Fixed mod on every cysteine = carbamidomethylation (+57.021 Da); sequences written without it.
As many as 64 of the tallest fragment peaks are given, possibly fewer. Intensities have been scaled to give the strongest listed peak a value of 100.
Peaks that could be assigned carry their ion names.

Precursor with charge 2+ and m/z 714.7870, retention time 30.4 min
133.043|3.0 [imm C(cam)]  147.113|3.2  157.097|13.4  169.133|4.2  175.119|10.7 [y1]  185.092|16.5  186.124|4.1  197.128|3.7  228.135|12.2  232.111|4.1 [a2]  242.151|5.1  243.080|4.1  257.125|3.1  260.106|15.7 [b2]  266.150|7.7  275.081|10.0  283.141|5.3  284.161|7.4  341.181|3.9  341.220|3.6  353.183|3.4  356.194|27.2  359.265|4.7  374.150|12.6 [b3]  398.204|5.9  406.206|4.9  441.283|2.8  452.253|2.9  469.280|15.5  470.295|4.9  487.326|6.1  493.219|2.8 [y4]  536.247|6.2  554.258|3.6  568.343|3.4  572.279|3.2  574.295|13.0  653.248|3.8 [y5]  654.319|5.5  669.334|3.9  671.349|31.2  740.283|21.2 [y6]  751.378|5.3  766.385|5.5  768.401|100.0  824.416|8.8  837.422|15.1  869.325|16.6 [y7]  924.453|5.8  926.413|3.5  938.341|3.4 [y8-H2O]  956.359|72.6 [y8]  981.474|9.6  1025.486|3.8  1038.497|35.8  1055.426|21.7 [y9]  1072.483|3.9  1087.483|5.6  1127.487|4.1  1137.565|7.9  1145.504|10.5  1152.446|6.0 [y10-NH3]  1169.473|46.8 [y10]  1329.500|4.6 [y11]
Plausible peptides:
1. VCNVSESCCSAR (0.99)
Modified residues: only the fixed ones; Calculated mass: 1427.5592 Da; Explained intensity: 34%; Source protein: Amine oxidase domain-containing protein (g.27989, A0A1B6H337); Location: 55-66; Precursor neutral mass: 1427.559 Da; Order not fixed by the main ion series: C9-A11

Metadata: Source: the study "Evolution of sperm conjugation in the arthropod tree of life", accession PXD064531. Sample details: organism: Cuerna striata; material: spermatostyles (pooled from several males); extract: SDS-PAGE gel slice, in-gel tryptic digest; fraction: gel slice 2. Digest: trypsin. The mass spectrometer used for acquisition was Orbitrap Fusion Lumos.